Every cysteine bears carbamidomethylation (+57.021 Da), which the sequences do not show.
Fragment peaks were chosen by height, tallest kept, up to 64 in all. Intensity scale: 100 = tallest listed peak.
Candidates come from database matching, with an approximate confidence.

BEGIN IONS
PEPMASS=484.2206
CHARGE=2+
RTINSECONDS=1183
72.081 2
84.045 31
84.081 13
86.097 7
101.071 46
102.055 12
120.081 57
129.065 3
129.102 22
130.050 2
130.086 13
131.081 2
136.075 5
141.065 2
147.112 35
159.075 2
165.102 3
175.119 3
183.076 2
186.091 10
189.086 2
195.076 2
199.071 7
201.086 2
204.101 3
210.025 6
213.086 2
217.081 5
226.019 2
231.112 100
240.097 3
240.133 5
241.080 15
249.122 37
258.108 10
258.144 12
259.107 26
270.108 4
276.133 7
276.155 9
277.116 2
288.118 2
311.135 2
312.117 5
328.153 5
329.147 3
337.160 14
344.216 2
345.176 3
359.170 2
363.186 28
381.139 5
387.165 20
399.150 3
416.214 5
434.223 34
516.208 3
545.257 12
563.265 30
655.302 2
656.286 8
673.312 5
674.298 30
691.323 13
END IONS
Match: EFQEASEK
Confidence: 99%
Mods: none
Error: -2.9 ppm
Matched intensity: 74%
Backbone bonds with an ion: 6 of 7
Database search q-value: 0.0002
Organism: Saccharomyces cerevisiae
Assignments: immonium E-H2O at 84.045; immonium K-NH3 at 84.081; immonium Q at 101.071; a(1) at 102.055; immonium F at 120.081; y(1)-H2O at 129.102; y(1)-NH3 at 130.086; internal-AS-CO at 131.081; internal-AS-H2O at 141.065; y(1) at 147.112; internal-AS at 159.075; internal-EA-H2O at 183.076; internal-SE-CO at 189.086; internal-SE-H2O at 199.071; internal-EA at 201.086; internal-SE at 217.081; internal-QE-H2O at 240.097; a(2) at 249.122; internal-QE at 258.108; y(2)-H2O at 258.144; b(2)-H2O at 259.107; internal-EAS-H2O at 270.108; internal-FQ at 276.133; y(2) at 276.155; b(2) at 277.116; internal-EAS at 288.118; internal-QEA-H2O at 311.135; internal-QEA at 329.147; y(6)-H2O++ at 337.160; y(3)-H2O at 345.176; y(3) at 363.186; b(3)-H2O at 387.165; y(4)-H2O at 416.214; y(4) at 434.223; b(4)-H2O at 516.208; y(5)-H2O at 545.257; y(5) at 563.265; y(6)-H2O at 673.312; y(6)-NH3 at 674.298; y(6) at 691.323

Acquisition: Sample source (organism): Saccharomyces cerevisiae. Benchmark study testing how statistical analysis affects the detection of differentially abundant proteins in label-free LC-MS/MS. Four samples with a constant yeast tryptic digest background were spiked with six proteins at different known amounts, and each sample was analysed in three acquisitions. This project holds the OpenMS analysis exported to mzTab. Conditions of this sample: strain: S288c (ATCC 204508); material: tryptic digest of whole cells with spiked-in protein digests; spike-in mixture: sample 1. Enzyme used for proteolysis: trypsin. For these measurements the instrument was Q Exactive and fragmentation was done by HCD.